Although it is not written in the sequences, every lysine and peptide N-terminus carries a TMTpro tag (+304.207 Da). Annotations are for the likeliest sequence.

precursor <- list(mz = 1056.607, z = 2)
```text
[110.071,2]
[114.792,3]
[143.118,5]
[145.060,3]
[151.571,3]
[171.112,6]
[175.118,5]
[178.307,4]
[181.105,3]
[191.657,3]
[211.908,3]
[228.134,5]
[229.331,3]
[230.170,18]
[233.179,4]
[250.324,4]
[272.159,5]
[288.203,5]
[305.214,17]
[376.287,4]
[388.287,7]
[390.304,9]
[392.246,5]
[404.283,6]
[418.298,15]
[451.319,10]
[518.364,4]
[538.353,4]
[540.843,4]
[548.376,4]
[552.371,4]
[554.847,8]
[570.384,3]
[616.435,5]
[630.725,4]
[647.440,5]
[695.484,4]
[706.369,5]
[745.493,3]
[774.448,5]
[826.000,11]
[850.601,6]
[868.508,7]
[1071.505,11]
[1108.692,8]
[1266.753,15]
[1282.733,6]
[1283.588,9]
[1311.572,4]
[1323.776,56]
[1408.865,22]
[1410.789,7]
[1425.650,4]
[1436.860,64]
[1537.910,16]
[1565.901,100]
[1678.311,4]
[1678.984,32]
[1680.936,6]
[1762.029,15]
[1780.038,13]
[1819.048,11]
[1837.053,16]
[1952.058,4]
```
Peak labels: 418.298 = b(1), 850.601 = b(2), 1108.692 = b(4), 1266.753 = b(6), 1323.776 = b(7), 1436.860 = b(8), 1565.901 = b(9), 1678.984 = b(10), 1780.038 = b(11), 1837.053 = b(12), 145.060 = y(2)-H2O, 774.448 = b(9)-H2O(2+), 1762.029 = b(11)-H2O, 1819.048 = b(12)-H2O, 390.304 = a(1), 1408.865 = a(8), 1537.910 = a(9), 143.118 = GI-CO internal, 171.112 = GI internal, 228.134 = GIG internal, 272.159 = TGI internal, 305.214 = intact tag
Rank 1: IKEEGTGIELTGIGS [0.99]
Modified residues: only the fixed ones; Elemental formula: C80[13C]14H160N18[15N]4O31; Matched intensity: 67%; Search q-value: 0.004; Protein: Pregnancy zone protein (Pzp, Q61838); Taxon: Mus musculus; Neutral mass: 2111.199 Da; Residues the ladder does not order: G5-T6, I13-S15

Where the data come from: organism=Mus musculus. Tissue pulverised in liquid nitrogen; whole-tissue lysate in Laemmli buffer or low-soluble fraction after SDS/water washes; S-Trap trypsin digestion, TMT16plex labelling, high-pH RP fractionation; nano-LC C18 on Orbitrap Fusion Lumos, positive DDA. Recorded for this sample: strain: C57BL/6J; genotype: wild type; mixed in run: ages 6, 15, 24 and 30 months. Protease: trypsin. Instrument of acquisition: Orbitrap Fusion Lumos.